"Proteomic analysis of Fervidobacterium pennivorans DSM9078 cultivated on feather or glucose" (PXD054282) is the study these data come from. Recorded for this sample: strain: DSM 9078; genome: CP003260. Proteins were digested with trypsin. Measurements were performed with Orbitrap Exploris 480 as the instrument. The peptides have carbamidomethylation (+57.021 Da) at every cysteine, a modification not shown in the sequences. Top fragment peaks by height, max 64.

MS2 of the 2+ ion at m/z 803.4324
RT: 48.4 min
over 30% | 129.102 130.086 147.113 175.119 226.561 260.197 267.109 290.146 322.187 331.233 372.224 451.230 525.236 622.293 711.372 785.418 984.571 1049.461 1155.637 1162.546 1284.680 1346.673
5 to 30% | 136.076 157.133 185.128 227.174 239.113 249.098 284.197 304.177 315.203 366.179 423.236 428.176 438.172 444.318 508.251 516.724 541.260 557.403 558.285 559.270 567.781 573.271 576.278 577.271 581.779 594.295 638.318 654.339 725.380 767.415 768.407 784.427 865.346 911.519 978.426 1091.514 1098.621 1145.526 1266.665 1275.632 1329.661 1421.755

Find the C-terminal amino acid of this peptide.
The residue is lysine (K).

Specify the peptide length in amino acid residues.
Its length is 15 residues.

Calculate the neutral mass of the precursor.
Neutral mass = 2 × (m/z − 1.00728) = 1604.850 Da.

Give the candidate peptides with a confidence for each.
AIHEGNPTNDLIAIK 0.99

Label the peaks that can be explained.
129.102 -> y1-H2O, 130.086 -> y1-NH3, 147.113 -> y1, 157.133 -> a2, 185.128 -> b2, 227.174 -> internal LI, 239.113 -> internal HE-CO, 249.098 -> internal HE-H2O, 260.197 -> y2, 267.109 -> internal HE, 304.177 -> b3-H2O, 322.187 -> b3, 331.233 -> y3, 423.236 -> a4, 428.176 -> internal PTND, 438.172 -> internal HEGN, 444.318 -> y4, 451.230 -> b4, 508.251 -> b5, 516.724 -> b10-NH3^2, 525.236 -> b10^2, 541.260 -> internal PTNDL, 557.403 -> y5, 573.271 -> b11-NH3^2, 581.779 -> b11^2, 594.295 -> a6, 622.293 -> b6, 638.318 -> b12^2, 711.372 -> y13^2, 984.571 -> y9, 1049.461 -> b10, 1098.621 -> y10, 1145.526 -> b11-NH3, 1155.637 -> y11, 1162.546 -> b11, 1266.665 -> y12-H2O, 1275.632 -> b12, 1284.680 -> y12, 1346.673 -> b13